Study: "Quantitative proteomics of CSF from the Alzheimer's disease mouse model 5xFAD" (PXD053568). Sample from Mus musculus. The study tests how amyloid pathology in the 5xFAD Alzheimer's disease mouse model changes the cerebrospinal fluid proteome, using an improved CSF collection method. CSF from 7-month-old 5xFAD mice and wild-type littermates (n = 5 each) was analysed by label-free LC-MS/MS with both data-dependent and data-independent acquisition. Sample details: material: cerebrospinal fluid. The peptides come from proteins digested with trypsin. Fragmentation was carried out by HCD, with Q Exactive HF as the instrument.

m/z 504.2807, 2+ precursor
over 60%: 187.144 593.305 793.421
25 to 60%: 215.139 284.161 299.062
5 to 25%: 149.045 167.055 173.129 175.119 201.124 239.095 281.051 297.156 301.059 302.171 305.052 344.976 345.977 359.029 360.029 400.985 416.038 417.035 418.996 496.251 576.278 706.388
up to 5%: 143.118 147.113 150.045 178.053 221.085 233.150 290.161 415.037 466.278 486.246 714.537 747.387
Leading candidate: TLSLPGTYR
How sure: near certain
Formula: C45H74N12O14; Calculated mass: 1006.5447 Da; Precursor error: +2.1 ppm; Matched intensity: 62%; Bonds covered: 5 of 8; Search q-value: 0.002; From protein: Tumor necrosis factor receptor superfamily member 21 (Tnfrsf21, Q9EPU5); Residues: 47-55; Organism: Mus musculus; Neutral mass: 1006.547 Da; Residues the ladder does not order: T1-L2, G6-Y8
Interpreted peaks: 175.119 is y1; 496.251 is y4; 593.305 is y5; 297.156 is y5^2; 706.388 is y6; 793.421 is y7; 215.139 is b2; 302.171 is b3; 576.278 is y5-17; 284.161 is b3-18; 187.144 is a2; 173.129 is int(LS-28); 201.124 is int(LS)